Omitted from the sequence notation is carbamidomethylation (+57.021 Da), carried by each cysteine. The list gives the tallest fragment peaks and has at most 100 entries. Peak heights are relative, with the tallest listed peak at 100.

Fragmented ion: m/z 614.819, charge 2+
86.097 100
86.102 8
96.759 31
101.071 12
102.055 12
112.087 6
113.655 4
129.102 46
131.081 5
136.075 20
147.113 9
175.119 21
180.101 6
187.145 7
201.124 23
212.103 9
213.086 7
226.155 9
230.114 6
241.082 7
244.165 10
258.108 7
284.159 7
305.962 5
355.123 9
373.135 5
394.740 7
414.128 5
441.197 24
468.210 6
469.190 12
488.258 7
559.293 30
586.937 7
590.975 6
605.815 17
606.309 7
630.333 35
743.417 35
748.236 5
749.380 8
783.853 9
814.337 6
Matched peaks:
immonium L/I	86.097
a(1)	101.071
immonium E	102.055
immonium R-NH3	112.087
y(1)	175.119
a(2)	230.114
b(2)-NH3	241.082
b(2)	258.108
b(3)-H2O	355.123
b(3)	373.135
b(4)-H2O	468.210
b(4)-NH3	469.190
y(5)	488.258
y(6)	559.293
prec-H2O 2+	605.815
prec-NH3 2+	606.309
y(7)	630.333
y(8)	743.417
Best candidate: QEDILAAANAGR
Confidence in the match: secure, 99%
Not ruled out: none
Modifications: none | Chemical formula: C50H85N17O19 | Monoisotopic mass: 1227.6208 Da | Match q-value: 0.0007 | Residues whose order the peaks leave open: Q1-E2, A8-G11

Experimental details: Organism: Trichoplax sp. H2. Recorded for this sample: material: whole animals. For digestion, trypsin was used. Which instrument and fragmentation? Q Exactive and HCD.